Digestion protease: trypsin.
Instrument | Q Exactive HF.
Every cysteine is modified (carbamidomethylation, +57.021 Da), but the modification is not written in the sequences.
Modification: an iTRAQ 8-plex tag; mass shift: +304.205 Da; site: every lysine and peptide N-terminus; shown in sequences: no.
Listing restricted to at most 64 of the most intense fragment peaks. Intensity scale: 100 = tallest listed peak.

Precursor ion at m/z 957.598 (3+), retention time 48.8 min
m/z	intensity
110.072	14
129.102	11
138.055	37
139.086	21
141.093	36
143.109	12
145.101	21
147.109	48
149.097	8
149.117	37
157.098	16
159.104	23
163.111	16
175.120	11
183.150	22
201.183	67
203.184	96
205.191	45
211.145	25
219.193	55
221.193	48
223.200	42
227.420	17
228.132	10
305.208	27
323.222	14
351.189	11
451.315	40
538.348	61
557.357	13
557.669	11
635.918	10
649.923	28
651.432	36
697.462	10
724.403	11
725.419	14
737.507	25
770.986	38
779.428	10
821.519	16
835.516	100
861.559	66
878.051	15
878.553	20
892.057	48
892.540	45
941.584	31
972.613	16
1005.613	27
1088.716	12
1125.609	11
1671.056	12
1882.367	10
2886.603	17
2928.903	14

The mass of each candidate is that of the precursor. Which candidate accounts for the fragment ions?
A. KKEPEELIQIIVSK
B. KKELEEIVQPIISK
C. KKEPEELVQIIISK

Answer: B

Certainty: 99%
Peak labels:
cleaved tag 305.208
y1 451.315
y2 538.348
b3^2 649.923
y3 651.432
b4-H2O^2 697.462
b1 737.507
b5^2 770.986
b6^2 835.516
y5 861.559
b7^2 892.057
b8^2 941.584
y6-NH3 972.613
b9^2 1005.613
y7 1088.716